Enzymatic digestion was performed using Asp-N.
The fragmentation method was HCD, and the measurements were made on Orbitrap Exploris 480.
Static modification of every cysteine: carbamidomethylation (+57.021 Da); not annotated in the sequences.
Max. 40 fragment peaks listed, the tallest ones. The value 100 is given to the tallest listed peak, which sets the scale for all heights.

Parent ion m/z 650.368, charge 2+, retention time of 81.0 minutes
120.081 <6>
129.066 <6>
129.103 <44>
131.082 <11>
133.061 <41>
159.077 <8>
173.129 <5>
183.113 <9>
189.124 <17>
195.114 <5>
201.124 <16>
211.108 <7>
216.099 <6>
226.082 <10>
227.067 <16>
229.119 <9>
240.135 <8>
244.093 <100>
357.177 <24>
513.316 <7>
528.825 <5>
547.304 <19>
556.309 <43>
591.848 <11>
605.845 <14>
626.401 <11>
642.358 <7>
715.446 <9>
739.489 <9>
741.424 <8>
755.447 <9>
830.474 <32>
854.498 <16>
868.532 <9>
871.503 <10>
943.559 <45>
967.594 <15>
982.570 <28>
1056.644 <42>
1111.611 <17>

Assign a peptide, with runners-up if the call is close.
DQLIDRLKEVA
P(correct): 99%
Close rivals: -

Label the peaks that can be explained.
  189.124 y2
  715.446 y6
  830.474 y7
  943.559 y8
  1056.644 y9
  528.825 y9++
  244.093 b2
  357.177 b3
  982.570 b8
  1111.611 b9
  556.309 b9++
  605.845 b10++
  226.082 b2-H2O
  227.067 b2-NH3
  547.304 b9-H2O++
  216.099 a2
  201.124 internal ID-CO
  229.119 internal ID
  513.316 internal DRLK

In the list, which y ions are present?
y2, y6, y7, y8 and y9.

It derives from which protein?
HECT-type E3 ubiquitin transferase (LOC113492745, A0A7E5VD20), residues 16 to 26.

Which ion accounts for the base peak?
Ion b2 is the peak at m/z 244.093: the first 2 residues (DQ), charge 1+.